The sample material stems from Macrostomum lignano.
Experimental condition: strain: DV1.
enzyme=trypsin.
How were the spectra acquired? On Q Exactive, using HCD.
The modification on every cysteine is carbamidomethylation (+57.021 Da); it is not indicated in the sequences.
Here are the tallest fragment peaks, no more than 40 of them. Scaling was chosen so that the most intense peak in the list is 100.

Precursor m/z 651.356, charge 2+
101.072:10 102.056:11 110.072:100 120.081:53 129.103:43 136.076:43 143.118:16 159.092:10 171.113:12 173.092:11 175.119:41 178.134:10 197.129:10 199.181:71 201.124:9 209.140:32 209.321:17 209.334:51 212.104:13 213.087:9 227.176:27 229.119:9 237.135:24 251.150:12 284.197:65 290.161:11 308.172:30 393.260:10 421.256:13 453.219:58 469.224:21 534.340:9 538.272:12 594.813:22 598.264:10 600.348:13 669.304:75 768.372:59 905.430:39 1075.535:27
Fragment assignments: imm(H) (110.072) | y5 (669.304) | a2 (199.181) | b3 (284.197) | y6 (768.372) | y7^2+ (453.219) | imm(Y) (136.076) | y1 (175.119) | y7 (905.430) | HV-28 internal (209.140) | GLH internal (308.172) | y9 (1075.535) | b2 (227.176) | HV internal (237.135) | y10^2+ (594.813) | y3 (469.224) | LG-28 internal (143.118) | LGLH internal (421.256) | LH internal (251.150) | y9^2+ (538.272) | LG internal (171.113) | imm(E) (102.056) | y4 (598.264) | b5 (534.340)
ID: ILGLHVAEYMR
Confidence: 99%
Modified residues: none
Chemical formula: C59H96N16O15S
Calculated monoisotopic mass: 1300.6962 Da
Order taken from the database: Y9-M10